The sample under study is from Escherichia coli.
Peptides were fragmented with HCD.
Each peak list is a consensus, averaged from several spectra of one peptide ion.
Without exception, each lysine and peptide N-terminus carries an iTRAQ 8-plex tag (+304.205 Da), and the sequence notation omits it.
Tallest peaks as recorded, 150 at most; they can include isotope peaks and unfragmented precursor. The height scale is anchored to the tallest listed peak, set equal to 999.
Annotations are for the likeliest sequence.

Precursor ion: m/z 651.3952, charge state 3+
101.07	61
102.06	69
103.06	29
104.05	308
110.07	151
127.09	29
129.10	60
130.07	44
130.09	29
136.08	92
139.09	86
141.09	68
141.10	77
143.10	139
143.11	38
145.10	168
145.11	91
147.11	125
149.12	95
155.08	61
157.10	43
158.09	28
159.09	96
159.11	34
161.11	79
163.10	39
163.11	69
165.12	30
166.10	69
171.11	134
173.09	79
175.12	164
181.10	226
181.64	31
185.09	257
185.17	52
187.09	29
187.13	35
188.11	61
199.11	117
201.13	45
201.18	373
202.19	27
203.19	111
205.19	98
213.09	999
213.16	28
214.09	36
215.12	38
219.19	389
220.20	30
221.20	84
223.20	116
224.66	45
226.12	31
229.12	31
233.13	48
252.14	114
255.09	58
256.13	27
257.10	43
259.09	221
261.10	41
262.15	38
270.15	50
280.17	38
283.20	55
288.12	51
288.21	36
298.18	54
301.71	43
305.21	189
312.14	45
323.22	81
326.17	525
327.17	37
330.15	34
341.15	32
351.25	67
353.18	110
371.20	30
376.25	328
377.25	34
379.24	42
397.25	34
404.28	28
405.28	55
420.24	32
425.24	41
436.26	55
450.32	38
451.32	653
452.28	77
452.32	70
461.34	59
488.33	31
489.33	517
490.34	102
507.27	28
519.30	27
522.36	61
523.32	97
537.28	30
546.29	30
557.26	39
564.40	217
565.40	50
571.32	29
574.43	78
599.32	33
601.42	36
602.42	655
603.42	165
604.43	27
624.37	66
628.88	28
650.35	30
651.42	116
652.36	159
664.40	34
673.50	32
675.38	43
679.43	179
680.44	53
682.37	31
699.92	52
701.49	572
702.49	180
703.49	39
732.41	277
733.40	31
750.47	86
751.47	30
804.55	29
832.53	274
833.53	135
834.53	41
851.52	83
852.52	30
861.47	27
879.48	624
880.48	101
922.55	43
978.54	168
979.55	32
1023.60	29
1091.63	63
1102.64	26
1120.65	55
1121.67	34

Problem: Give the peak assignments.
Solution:
104.05 immonium M
252.14 int(PTA-18)
270.15 int(PTA)
288.12 int(TAD)
305.21 cleaved tag
312.14 int(MPT-18)
330.15 int(MPT)
371.20 int(PTAT)
376.25 b1
377.25 b1 13C
451.32 y1
452.32 y1 13C
461.34 a2
489.33 b2
490.34 b2 13C
557.26 int(PTATAD)
564.40 y2
565.40 y2 13C
574.43 a3
602.42 b3
603.42 b3 13C
604.43 b3 13C2
673.50 a4
679.43 y3
680.44 y3 13C
701.49 b4
702.49 b4 13C
703.49 b4 13C2
750.47 y4
751.47 y4 13C
832.53 b5
833.53 b5 13C
834.53 b5 13C2
851.52 y5
852.52 y5 13C
922.55 y6
1023.60 y7
1102.64 y8-18
1120.65 y8
1121.67 y8 13C

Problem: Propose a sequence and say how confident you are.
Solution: ALIVMPTATADIK, confident, 99%

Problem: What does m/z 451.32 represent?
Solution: m/z 451.32 is y1: the last residue (K), charge 1+.

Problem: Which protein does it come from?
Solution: L-threonine dehydratase biosynthetic IlvA (ilvA, P04968), residues 105 to 117.

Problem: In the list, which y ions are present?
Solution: y1, y2, y3, y4, y5, y6, y7 and y8.